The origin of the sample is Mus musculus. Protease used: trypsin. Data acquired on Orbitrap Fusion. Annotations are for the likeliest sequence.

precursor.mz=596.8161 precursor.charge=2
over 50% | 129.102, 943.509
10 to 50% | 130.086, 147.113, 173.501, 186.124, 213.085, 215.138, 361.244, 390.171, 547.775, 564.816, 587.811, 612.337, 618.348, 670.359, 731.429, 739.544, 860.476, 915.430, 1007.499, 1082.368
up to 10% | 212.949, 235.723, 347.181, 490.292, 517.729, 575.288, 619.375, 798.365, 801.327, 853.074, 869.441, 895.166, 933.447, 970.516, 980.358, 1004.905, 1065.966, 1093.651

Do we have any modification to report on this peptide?
Yes. On the peptide: oxidation on M3.

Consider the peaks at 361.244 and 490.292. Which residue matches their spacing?
Delta = 129.048; match: glutamate (E) (residue mass 129.043).

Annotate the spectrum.
* 147.113 = y1 +K
* 361.244 = y3 +TI
* 490.292 = y4 +E
* 618.348 = y5 +Q
* 731.429 = y6 +L
* 860.476 = y7 +E
* 1007.499 = y8 +M[+15.9949]
* 186.124 = b2 +GK
* 575.288 = b5 +M[+15.9949]EL
* 933.447 = b8 +QET
* 129.102 = y1-H2O
* 130.086 = y1-NH3
* 943.509 = y8-CH4SO
* 869.441 = b8-CH4SO
* 915.430 = b8-H2O
* 564.816 = parent-CH4SO^2+
* 587.811 = parent-H2O^2+
* 390.171 = internal M[+15.9949]EL

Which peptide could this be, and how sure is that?
1. GKM[+15.9949]ELQETIK (prob. 0.99)

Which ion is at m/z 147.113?
Assignment for m/z 147.113: y1, i.e. the last residue (K), charge 1+.